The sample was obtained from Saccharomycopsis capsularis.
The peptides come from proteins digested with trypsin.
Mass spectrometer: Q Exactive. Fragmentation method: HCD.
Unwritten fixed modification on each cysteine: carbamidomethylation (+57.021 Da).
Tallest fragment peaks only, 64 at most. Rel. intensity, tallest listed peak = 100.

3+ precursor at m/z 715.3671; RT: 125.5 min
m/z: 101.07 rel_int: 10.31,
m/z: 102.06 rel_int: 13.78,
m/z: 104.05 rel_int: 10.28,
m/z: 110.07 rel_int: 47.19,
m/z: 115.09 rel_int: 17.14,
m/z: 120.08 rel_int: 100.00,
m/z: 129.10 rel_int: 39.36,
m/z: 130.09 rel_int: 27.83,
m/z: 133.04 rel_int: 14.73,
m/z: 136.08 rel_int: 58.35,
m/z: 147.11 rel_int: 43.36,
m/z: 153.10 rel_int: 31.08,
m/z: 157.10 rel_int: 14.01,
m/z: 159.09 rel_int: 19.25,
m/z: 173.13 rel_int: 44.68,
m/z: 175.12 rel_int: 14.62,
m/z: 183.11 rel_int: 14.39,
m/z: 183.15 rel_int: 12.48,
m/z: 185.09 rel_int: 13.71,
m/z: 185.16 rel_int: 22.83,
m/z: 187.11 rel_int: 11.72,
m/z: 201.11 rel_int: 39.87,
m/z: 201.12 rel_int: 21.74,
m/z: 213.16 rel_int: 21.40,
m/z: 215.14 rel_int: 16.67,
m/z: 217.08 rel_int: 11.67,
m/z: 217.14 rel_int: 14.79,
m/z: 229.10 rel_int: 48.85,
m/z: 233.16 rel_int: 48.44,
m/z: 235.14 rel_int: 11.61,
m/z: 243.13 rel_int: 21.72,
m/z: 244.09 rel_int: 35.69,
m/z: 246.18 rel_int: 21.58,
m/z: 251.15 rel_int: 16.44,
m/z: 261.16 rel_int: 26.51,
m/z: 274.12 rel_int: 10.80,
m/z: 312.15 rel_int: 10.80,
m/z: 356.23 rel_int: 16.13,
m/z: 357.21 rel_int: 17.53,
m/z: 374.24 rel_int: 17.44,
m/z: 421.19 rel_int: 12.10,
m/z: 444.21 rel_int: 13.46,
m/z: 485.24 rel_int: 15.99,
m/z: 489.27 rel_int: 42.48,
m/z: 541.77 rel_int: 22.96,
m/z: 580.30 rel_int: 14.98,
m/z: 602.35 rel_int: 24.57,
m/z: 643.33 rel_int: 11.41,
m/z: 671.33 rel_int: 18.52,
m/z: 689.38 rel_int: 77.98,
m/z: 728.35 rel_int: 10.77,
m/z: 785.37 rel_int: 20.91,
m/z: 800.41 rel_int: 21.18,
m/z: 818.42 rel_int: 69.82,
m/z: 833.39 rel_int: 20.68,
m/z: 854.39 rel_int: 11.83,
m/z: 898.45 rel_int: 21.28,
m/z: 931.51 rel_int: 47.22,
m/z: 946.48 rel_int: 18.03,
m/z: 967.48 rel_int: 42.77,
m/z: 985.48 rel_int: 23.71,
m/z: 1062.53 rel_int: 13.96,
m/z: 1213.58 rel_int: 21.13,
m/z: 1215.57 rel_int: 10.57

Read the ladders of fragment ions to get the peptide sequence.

The 3+ precursor at m/z 715.3671 corresponds to a neutral mass of 2143.079 Da.

Starting from water plus a proton (19.018), the y series reads from the C-terminus:
y1 147.11: +128.09 = K
y2 246.18: +99.07 = V
y3 374.24: +128.06 = Q
y4 489.27: +115.03 = D
y5 602.35: +113.08 = L/I
y6 689.38: +87.03 = S
y7 818.42: +129.04 = E
y8 931.51: +113.09 = L/I
The gap from the last y ion to the whole peptide (MH+) is 1212.58, which corresponds to an unresolved gap

The b series is read from the N-terminus and starts from a proton (1.007):
b2 261.16: +260.15 = a gap that could be F + L/I
b3 421.19: +160.03 = C(+57.02)
b5 671.33: +250.14 = a gap that could be H + L/I
b6 728.35: +57.02 = G
b7 785.37: +57.02 = G
b8 898.45: +113.08 = L/I
b9 985.48: +87.03 = S
b11 1213.58: +228.10 = a gap that could be D + L/I, or E + V, or M + P, or N + N

Putting the steps together: (260.15 Da)C(250.14 Da)GGLS(228.10 Da)LESLDQVK. This is not a full sequence. L stands for leucine or isoleucine, which have the same mass.

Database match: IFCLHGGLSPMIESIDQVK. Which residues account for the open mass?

260.15 = IF (calculated 260.152)
250.14 = LH (calculated 250.143)
228.10 = PM (calculated 228.093)
Total: 2143.081 Da calculated, 2143.079 Da from the precursor.

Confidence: high, 99%
Identified fragments: {"101.07": "immonium Q", "102.06": "immonium E", "104.05": "immonium M", "110.07": "immonium H", "120.08": "immonium F", "129.10": "y1-H2O", "130.09": "y1-NH3", "133.04": "immonium C(cam)", "147.11": "y1", "157.10": "internal SP-CO", "173.13": "internal LS-CO", "183.11": "internal LS-H2O", "185.09": "internal SP", "201.11": "internal PM-CO", "201.12": "internal LS", "215.14": "internal IE-CO", "217.08": "internal ES", "229.10": "internal PM", "233.16": "a2", "243.13": "internal IE", "244.09": "internal DQ", "246.18": "y2", "251.15": "internal LH", "261.16": "b2", "274.12": "internal CL", "356.23": "y3-H2O", "357.21": "y3-NH3", "374.24": "y3", "421.19": "b3", "444.21": "internal SIDQ", "489.27": "y4", "541.77": "b10²⁺", "580.30": "y10²⁺", "602.35": "y5", "643.33": "a5", "671.33": "b5", "689.38": "y6", "728.35": "b6", "785.37": "b7", "800.41": "y7-H2O", "818.42": "y7", "898.45": "b8", "931.51": "y8", "967.48": "b9-H2O", "985.48": "b9", "1213.58": "b11"}